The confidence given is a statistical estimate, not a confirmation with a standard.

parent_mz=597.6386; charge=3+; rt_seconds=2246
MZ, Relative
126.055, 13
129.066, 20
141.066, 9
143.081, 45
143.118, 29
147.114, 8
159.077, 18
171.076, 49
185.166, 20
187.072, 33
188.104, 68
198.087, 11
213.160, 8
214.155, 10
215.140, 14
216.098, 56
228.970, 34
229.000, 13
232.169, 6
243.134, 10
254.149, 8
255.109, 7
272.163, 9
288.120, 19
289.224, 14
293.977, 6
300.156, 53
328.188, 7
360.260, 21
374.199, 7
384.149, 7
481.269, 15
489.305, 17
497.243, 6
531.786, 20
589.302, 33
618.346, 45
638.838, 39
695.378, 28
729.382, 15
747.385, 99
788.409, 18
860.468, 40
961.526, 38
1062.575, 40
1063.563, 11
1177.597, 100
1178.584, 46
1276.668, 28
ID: NTGELVDTTIEEEAK(+14.02)K, 60%; else NTGELVDTTIEEEAKK(+14.02), 30%
Localization is not certain.
Neutral mass: 1789.894 Da
Explained peaks, assuming the first:
mz,ion
141.066,internal TG-H2O
147.114,y1
159.077,internal TG
185.166,internal LV-CO
187.072,internal GE
188.104,a2
198.087,b2-H2O
213.160,internal LV
214.155,internal AK(+14.02)
215.140,internal TI
216.098,b2
243.134,internal EL
255.109,b3-H2O
288.120,internal TGE
289.224,y2
300.156,internal GEL
328.188,internal LVD
360.260,y3
374.199,y6^2
384.149,b4-H2O
481.269,y8^2
489.305,y4
497.243,b5-H2O
531.786,y9^2
589.302,y10^2
618.346,y5
638.838,y11^2
695.378,y12^2
729.382,y6-H2O
747.385,y6
788.409,y14^2
860.468,y7
961.526,y8
1062.575,y9
1177.597,y10
1276.668,y11

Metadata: Experimental condition: organism: Metallosphaera javensis; material: whole cells; treatment: none (host monoculture). The protease here was trypsin. Data were collected with HCD fragmentation on Orbitrap Exploris 480.